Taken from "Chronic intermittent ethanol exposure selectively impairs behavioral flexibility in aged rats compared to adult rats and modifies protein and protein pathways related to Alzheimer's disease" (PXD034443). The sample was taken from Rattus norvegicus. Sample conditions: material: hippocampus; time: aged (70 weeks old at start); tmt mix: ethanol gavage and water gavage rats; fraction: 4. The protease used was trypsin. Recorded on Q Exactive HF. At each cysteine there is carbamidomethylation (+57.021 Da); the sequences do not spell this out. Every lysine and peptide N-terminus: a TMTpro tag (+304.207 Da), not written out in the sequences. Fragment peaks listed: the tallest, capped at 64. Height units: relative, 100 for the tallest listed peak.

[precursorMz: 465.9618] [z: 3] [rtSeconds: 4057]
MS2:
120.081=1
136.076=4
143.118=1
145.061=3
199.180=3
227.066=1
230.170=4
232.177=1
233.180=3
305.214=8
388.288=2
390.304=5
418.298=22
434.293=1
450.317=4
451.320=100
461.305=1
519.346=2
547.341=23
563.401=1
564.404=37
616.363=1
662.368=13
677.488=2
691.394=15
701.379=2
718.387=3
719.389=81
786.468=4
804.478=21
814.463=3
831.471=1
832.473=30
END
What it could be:
1) LEDGLLK (confidence 0.70)
2) other (confidence 0.30)
Observed mass: 1394.864 Da
Annotated peaks:
mz,ion
451.32,y(1)
564.40,y(2)
677.49,y(3)
418.30,b(1)
547.34,b(2)
662.37,b(3)
719.39,b(4)
832.47,b(5)
434.29,y(1)-NH3
701.38,b(4)-H2O
814.46,b(5)-H2O
390.30,a(1)
519.35,a(2)
691.39,a(4)
804.48,a(5)
305.21,cleaved tag